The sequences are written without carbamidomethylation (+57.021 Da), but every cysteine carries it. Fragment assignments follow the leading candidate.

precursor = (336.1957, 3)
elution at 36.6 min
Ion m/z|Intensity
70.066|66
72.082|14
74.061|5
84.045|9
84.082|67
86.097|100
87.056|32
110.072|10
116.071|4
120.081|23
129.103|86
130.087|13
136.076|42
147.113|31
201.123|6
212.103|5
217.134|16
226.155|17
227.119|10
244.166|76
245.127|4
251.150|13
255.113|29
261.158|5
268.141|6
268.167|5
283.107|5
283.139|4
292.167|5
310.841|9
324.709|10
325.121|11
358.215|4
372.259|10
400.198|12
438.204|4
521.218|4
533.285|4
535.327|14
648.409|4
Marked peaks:
147.113	y1 +K
74.061	y1++
244.166	y2 +P
372.259	y3 +K
535.327	y4 +Y
268.167	y4++
648.409	y5 +L
324.709	y5++
212.103	b2 +NP
129.103	y1-H2O
130.087	y1-NH3
226.155	y2-H2O
87.056	a1
217.134	internal PF-CO
245.127	internal PF
261.158	internal FL
292.167	internal YK
358.215	internal PFL
70.066	immonium P
84.082	immonium K-NH3
86.097	immonium L/I
120.081	immonium F
136.076	immonium Y
Ranked matches:
* NPFLYKPK [almost certain]
Precursor error: +0.5 ppm | Precursor neutral mass: 1005.565 Da

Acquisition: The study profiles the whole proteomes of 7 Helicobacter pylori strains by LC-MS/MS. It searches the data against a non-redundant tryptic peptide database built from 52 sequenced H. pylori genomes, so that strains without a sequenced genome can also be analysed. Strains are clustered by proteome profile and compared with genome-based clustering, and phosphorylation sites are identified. Experimental condition: organism: Helicobacter pylori. enzyme=trypsin.